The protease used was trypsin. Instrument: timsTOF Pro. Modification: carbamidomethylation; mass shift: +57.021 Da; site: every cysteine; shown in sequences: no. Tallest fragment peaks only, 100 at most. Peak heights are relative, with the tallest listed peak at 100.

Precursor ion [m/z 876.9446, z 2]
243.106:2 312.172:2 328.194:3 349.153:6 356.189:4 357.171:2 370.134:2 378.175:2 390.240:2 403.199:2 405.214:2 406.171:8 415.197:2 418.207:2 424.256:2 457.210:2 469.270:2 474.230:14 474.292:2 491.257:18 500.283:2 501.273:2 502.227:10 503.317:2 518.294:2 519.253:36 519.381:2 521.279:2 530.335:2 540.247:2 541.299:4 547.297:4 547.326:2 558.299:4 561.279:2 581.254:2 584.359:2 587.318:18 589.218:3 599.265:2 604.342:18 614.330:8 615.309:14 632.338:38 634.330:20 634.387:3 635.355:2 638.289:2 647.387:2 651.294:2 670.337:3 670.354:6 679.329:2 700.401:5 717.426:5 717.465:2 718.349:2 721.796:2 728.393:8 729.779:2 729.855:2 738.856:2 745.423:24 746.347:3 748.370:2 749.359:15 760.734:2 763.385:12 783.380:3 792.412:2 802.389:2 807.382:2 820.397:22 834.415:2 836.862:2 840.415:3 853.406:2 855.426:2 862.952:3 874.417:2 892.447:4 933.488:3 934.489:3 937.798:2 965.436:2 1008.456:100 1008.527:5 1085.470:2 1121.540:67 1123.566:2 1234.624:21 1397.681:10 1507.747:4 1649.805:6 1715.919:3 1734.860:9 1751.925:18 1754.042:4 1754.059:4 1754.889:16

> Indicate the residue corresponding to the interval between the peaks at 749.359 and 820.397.
The peaks are 71.038 apart, matching alanine (A) with residue mass 71.037.

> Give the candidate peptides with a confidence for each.
1) IGGQYLIMGADSMQIR (99%)

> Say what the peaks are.
* 243.106 = internal GGQ
* 356.189 = b4
* 390.240 = internal YLI
* 405.214 = internal QYL
* 406.171 = internal GGQY
* 491.257 = a5
* 502.227 = b5-NH3
* 518.294 = internal QYLI
* 519.253 = b5
* 521.279 = internal YLIM
* 547.297 = y4
* 561.279 = y10 2+
* 604.342 = a6
* 614.330 = b6-H2O
* 615.309 = b6-NH3
* 632.338 = b6
* 634.330 = y5
* 717.426 = a7
* 728.393 = b7-NH3
* 745.423 = b7
* 749.359 = y6
* 763.385 = y13 2+
* 783.380 = y14-NH3 2+
* 802.389 = y7-H2O
* 820.397 = y7
* 933.488 = b9
* 1008.456 = y9
* 1121.540 = y10
* 1234.624 = y11
* 1397.681 = y12
* 1507.747 = y13-H2O

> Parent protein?
Complement C5 (c5, A0A8C7QHH6, Oncorhynchus mykiss), residues 1628 to 1643.

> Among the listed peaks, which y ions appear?
y4, y5, y6, y7, y9, y10, y11, y12 and y13.

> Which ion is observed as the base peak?
That peak, m/z 1008.456, is y9: the last 9 residues (MGADSMQIR), charge 1+.

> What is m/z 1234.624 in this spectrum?
The ion observed at m/z 1234.624 is y11. It represents the last 11 residues (LIMGADSMQIR), charge 1+.